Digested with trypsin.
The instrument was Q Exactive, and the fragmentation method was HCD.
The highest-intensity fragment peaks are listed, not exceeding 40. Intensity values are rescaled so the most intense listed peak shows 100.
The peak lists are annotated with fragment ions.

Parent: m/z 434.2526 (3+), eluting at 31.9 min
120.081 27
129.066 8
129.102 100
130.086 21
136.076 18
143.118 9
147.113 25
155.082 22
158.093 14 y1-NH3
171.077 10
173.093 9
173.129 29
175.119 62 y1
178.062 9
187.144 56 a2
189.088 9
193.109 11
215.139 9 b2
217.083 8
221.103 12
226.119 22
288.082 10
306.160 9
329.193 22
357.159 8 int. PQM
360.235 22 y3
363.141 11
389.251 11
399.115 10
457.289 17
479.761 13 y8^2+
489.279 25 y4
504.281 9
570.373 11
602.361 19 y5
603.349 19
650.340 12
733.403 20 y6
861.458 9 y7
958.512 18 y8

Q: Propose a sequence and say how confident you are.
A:
1. TIKPQMLEGKR, 0.99

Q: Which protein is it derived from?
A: 2,3-bisphosphoglycerate-dependent phosphoglycerate mutase (gpmA, Q73M14), residues 165 to 175.

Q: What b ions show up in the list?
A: b2.